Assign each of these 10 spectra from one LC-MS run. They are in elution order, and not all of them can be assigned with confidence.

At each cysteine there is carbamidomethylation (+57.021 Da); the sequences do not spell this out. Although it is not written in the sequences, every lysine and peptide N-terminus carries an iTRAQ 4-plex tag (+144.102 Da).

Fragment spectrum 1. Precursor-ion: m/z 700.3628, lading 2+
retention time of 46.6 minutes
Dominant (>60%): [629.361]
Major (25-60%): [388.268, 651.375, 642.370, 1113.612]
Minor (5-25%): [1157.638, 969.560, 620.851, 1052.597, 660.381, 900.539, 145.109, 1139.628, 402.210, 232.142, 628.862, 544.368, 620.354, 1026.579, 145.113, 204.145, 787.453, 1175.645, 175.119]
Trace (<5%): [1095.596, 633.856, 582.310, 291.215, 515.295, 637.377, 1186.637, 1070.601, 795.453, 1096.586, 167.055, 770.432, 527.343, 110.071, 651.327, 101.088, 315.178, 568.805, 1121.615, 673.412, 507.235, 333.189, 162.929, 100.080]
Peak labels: y2 at 388.268, precursor-98^2+ at 651.375, y7-98 at 969.560, y6 at 900.539, whole tag at 145.109, b3-98 at 402.210, b1 at 232.142, y3 at 544.368, a1 at 204.145, y5 at 787.453, y1 at 291.215, b4-98 at 515.295, y8-98 at 1070.601, y5-17 at 770.432, y3-17 at 527.343, b2-18 at 315.178, y4 at 673.412, b2 at 333.189
Best hit: STS(ph)LNERPK [0.95]
Precursor error: -0.1 ppm | Protein: Tuberin (Tsc2, Q61037)

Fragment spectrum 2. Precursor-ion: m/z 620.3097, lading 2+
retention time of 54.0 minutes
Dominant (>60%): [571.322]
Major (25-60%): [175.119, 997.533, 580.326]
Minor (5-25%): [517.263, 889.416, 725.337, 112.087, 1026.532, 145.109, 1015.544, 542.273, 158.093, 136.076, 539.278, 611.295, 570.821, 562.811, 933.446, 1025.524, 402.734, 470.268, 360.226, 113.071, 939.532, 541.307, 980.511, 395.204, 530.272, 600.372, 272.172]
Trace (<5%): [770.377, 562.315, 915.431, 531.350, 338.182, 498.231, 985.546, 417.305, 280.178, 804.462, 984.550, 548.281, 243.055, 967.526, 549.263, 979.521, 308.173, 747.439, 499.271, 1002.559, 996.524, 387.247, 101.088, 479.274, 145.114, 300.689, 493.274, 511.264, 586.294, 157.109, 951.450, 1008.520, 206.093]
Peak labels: precursor-98^2+ at 571.322, y1 at 175.119, y6-98 at 725.337, imm(R-17) at 112.087, whole tag at 145.109, y4 at 542.273, y1-17 at 158.093, imm(Y) at 136.076, b5-98^2+ at 402.734, y3 at 395.204, b3-98 at 600.372, b2 at 531.350, y2 at 338.182, b1 at 417.305, b5-98 at 804.462, b6-98 at 967.526, b4-98 at 747.439, y1-18 at 157.109
Best hit: KNS(ph)FGYR [0.99]
Precursor error: -0.3 ppm | Protein: La-related protein 4B (Larp4b, Q6A0A2)

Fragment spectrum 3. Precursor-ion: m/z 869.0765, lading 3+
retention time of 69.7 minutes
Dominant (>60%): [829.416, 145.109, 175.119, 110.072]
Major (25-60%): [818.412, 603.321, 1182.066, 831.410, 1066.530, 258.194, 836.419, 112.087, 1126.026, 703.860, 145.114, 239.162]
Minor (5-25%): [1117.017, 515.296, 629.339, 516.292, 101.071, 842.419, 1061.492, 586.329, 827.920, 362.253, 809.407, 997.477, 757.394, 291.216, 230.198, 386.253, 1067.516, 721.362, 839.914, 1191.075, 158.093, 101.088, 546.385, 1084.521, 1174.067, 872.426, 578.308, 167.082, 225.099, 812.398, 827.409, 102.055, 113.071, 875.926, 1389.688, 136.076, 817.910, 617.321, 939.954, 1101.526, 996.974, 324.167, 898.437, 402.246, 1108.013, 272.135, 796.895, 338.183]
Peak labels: y7 at 829.416, whole tag at 145.109, y1 at 175.119, y15-98^2+ at 818.412, y5 at 603.321, y10-98 at 1066.530, b1 at 258.194, precursor-98^3+ at 836.419, imm(R-17) at 112.087, y13-98^2+ at 703.860, b3 at 515.296, b4 at 629.339, y4 at 516.292, imm(Q) at 101.071, y19-98^2+ at 1061.492, b5 at 757.394, a1 at 230.198, b2 at 386.253, b11^2+ at 721.362, b14-98^2+ at 839.914, y1-17 at 158.093, b6 at 872.426, y7-17 at 812.398, imm(E) at 102.055, y16-98^2+ at 875.926, y17-98^2+ at 939.954, b8 at 1101.526, y18-98^2+ at 996.974, y8-98 at 898.437, y3 at 402.246, y2-17 at 272.135, b13-17^2+ at 796.895
Best hit: LQENQDQTPSRPAS(ph)PESNLNR [0.99]
Precursor error: +1.0 ppm | Protein: SHC-transforming protein 4 (Shc4, Q6S5L9)

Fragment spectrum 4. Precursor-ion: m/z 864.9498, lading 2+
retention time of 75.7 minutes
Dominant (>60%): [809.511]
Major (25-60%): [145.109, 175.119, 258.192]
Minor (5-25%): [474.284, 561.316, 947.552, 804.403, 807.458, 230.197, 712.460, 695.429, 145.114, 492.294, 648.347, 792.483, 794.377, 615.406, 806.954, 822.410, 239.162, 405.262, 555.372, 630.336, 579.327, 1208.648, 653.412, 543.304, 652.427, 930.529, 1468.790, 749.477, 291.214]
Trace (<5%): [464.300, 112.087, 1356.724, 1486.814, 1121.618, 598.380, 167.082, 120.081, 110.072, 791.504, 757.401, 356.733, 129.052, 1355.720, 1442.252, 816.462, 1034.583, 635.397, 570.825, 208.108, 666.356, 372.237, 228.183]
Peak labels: y6 at 809.511, whole tag at 145.109, y1 at 175.119, b1 at 258.192, b3-18 at 474.284, b4-18 at 561.316, a1 at 230.197, y5 at 712.460, y5-17 at 695.429, b3 at 492.294, b5-18 at 648.347, y6-17 at 792.483, y4 at 615.406, b7-98 at 822.410, b2 at 405.262, b4 at 579.327, a3 at 464.300, imm(R-17) at 112.087, y4-17 at 598.380, imm(F) at 120.081, internal PPPAK at 635.397, b5 at 666.356
Best hit: LFSSSSS(ph)PPPAKR [0.90]; alternatively LFSSSS(ph)SPPPAKR [0.10]
Precursor error: -0.0 ppm | Protein: C-Jun-amino-terminal kinase-interacting protein 3 (Mapk8ip3, Q9ESN9)

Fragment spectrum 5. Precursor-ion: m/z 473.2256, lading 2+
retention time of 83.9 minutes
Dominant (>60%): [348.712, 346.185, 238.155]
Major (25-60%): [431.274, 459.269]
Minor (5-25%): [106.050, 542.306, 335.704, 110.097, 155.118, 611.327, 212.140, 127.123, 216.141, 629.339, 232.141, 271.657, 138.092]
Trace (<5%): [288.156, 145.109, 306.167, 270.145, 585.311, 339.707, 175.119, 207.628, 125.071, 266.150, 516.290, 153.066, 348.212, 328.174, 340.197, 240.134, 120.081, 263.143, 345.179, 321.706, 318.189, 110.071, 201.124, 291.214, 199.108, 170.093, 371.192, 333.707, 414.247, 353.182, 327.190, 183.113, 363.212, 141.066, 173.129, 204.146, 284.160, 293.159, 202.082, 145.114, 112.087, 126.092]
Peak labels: b2 at 346.185, a3 at 431.274, b3 at 459.269, y1 at 106.050, b4-98 at 542.306, b5-98 at 629.339, b1 at 232.141, y3-18 at 288.156, whole tag at 145.109, y3 at 306.167, b2-18 at 328.174, a2 at 318.189, y2-18 at 201.124, a1 at 204.146
Best hit: SNIT(ph)SLS [0.90]; alternatively SNITS(ph)LS [0.10]
Precursor error: +3.0 ppm

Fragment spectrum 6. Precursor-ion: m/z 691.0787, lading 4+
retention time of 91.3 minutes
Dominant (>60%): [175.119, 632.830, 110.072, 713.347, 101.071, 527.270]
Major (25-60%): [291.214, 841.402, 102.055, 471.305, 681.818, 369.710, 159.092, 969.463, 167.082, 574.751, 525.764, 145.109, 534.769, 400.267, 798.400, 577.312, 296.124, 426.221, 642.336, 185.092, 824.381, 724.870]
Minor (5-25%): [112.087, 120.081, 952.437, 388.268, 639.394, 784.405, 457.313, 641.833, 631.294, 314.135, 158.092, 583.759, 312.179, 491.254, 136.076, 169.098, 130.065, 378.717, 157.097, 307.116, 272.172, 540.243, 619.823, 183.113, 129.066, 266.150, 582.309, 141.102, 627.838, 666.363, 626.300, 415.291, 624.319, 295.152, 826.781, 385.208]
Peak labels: y1 at 175.119, imm(H) at 110.072, y5 at 713.347, imm(Q) at 101.071, y4 at 527.270, y6 at 841.402, imm(E) at 102.055, b10-18^2+ at 681.818, b5-98^2+ at 369.710, imm(W) at 159.092, y7 at 969.463, internal PS-18 at 167.082, b8-18^2+ at 574.751, y8-18^2+ at 525.764, whole tag at 145.109, y8^2+ at 534.769, y13^2+ at 798.400, internal PSE-18 at 296.124, y3 at 426.221, b10-98^2+ M+1 at 642.336, internal PS at 185.092, y6-17 at 824.381, imm(R-17) at 112.087, y7-17 at 952.437, b2 at 457.313, b10-98^2+ at 641.833, b9-18^2+ at 631.294, internal PSE at 314.135, y1-17 at 158.092, b8^2+ at 583.759, y2 at 312.179, b7-98^2+ at 491.254, internal PS-28 at 157.097, b7^2+ at 540.243, y2-17 at 295.152
Best hit: RRPS(ph)DENSITPSEVQQWTNHR [0.98]
Precursor error: +0.2 ppm | Protein: Liprin-beta-1 (Ppfibp1, Q8C8U0)

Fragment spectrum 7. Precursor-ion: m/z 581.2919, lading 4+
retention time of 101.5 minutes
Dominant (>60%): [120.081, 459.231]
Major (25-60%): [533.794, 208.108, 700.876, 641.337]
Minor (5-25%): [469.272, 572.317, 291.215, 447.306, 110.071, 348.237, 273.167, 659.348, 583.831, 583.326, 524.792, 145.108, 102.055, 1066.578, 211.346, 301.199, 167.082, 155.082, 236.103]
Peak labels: imm(F) at 120.081, b3 at 459.231, y6^2+ at 533.794, b5-18 at 641.337, y5^2+ at 469.272, b4 at 572.317, y1 at 291.215, b1 at 273.167, b5 at 659.348, y7^2+ M+1 at 583.831, y7^2+ at 583.326, y6-18^2+ at 524.792, whole tag at 145.108, imm(E) at 102.055, y6 at 1066.578
Best hit: QADLSFSS(ph)PVEMKNEK [0.75]; alternatively QADLSFS(ph)SPVEMKNEK [0.25]
Protein: Heterogeneous nuclear ribonucleoproteins C1/C2 (Hnrnpc, Q9Z204)

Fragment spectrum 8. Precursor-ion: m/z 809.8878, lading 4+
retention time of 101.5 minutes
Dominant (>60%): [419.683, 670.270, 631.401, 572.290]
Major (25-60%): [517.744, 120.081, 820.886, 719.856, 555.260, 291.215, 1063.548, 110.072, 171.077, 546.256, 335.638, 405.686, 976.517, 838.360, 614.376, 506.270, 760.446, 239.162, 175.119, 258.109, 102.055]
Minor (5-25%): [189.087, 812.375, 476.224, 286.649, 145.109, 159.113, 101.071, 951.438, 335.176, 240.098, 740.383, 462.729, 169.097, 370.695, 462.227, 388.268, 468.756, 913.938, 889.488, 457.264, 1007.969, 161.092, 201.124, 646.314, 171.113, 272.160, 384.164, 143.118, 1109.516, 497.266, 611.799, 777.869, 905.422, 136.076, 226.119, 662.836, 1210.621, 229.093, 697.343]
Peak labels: b6^2+ at 419.683, b4 at 670.270, y4 at 631.401, b4-98 at 572.290, b8-18^2+ at 517.744, imm(F) at 120.081, y13^2+ at 820.886, y11^2+ at 719.856, b9^2+ at 555.260, y1 at 291.215, y8 at 1063.548, internal ST-18 at 171.077, b9-18^2+ at 546.256, b4^2+ at 335.638, y7 at 976.517, b6 at 838.360, y4-17 at 614.376, b9-98^2+ at 506.270, y5 at 760.446, imm(E) at 102.055, internal ST at 189.087, y13-17^2+ at 812.375, b7^2+ at 476.224, b4-98^2+ at 286.649, whole tag at 145.109, b7 at 951.438, b5-98^2+ at 335.176, b6-98 at 740.383, internal PA at 169.097, b6-98^2+ at 370.695, y15^2+ at 913.938, y6 at 889.488, b3-98 at 457.264, y17^2+ at 1007.969, internal ST-28 at 161.092, internal LS at 201.124, b11-18^2+ at 646.314, internal GL at 171.113, internal LTG at 272.160, b5^2+ at 384.164, internal GL-28 at 143.118, b9 at 1109.516, b10^2+ at 611.799, y15-17^2+ at 905.422, y10^2+ at 662.836, y9 at 1210.621, internal NN at 229.093
Best hit: RS(ph)SDPALTGLSTSVSDNNFSSEEPSRK [0.60]; alternatively RSS(ph)DPALTGLSTSVSDNNFSSEEPSRK [0.40]
Protein: Partitioning defective 3 homolog (Pard3, Q99NH2)

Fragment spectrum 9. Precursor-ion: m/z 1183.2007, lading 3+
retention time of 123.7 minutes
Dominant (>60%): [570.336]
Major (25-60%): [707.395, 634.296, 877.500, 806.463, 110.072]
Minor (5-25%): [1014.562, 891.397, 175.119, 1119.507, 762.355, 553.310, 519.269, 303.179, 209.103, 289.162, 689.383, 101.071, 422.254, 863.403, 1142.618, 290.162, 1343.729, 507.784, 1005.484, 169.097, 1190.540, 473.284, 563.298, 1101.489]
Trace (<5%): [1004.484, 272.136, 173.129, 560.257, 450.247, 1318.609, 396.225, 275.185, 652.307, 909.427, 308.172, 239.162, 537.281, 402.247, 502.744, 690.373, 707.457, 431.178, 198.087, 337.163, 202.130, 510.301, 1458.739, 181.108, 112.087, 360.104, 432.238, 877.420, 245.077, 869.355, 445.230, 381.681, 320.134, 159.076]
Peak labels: y5 at 570.336, y6 at 707.395, b5-98 at 634.296, y8 at 877.500, y7 at 806.463, imm(H) at 110.072, y9 at 1014.562, b7-98 at 891.397, y1 at 175.119, b9-98 at 1119.507, b6-98 at 762.355, y5-17 at 553.310, b4-98 at 519.269, b2 at 303.179, internal HA at 209.103, y2 at 289.162, imm(Q) at 101.071, a3 at 422.254, y10 at 1142.618, y9^2+ at 507.784, internal PA at 169.097, b10-98 at 1190.540, y4 at 473.284, y10-17^2+ at 563.298, b8-98 at 1004.484, y2-17 at 272.136, b3 at 450.247, b11-98 at 1318.609, internal PALN at 396.225, a2 at 275.185, internal HAV at 308.172, y3 at 402.247, y6-17 at 690.373, internal SLDD at 431.178, internal QHA at 337.163, b1 at 202.130, internal HA-28 at 181.108, imm(R-17) at 112.087, internal DDE at 360.104, b3-18 at 432.238, internal DE at 245.077, internal HAVH at 445.230
Best hit: GTFS(ph)DQELDAQSLDDEDDSLQHAVHPALNR [0.99]
Precursor error: +4.1 ppm | Protein: SLAIN motif-containing protein 2 (Slain2, Q8CI08)

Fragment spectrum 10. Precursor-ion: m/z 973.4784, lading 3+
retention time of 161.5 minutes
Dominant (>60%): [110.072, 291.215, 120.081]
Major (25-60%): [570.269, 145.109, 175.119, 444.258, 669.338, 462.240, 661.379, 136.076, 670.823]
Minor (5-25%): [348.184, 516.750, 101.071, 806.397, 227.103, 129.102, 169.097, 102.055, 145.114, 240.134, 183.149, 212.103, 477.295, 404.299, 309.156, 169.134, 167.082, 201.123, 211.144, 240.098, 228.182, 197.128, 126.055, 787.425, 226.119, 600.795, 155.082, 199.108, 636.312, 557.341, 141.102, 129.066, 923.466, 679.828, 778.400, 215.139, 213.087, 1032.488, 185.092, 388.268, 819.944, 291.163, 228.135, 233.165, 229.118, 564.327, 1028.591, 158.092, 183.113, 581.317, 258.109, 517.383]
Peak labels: imm(H) at 110.072, y1 at 291.215, imm(F) at 120.081, b3 at 570.269, whole tag at 145.109, b4 at 669.338, y4 at 661.379, imm(Y) at 136.076, b11-18^2+ at 670.823, b7^2+ at 516.750, b5 at 806.397, internal PE at 227.103, internal PA at 169.097, imm(E) at 102.055, internal PAA at 240.134, y2 at 477.295, internal PS-18 at 167.082, internal SL at 201.123, y6-98 at 787.425, b9^2+ at 600.795, internal PE-28 at 199.108, b10^2+ at 636.312, internal PA-28 at 141.102, b15^2+ at 923.466, b11^2+ at 679.828, a5 at 778.400, b7 at 1032.488, internal PS at 185.092, internal LN at 228.135, y3 at 564.327, internal SL-18 at 183.113
Best hit: YFDVHPEPAASLFLNTSGS(ph)PSWK [0.75]; alternatively YFDVHPEPAASLFLNTS(ph)GSPSWK [0.05]
Protein: Protein Shroom2 (Shroom2, A2ALU4)

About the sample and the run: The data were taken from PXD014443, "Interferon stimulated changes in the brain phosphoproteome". Sample from Mus musculus. Sample details: material: primary astrocytes; extract: singly phosphorylated peptides; fraction: 2. Enzymatic digestion was performed using trypsin. Mass spectrometer: Q Exactive.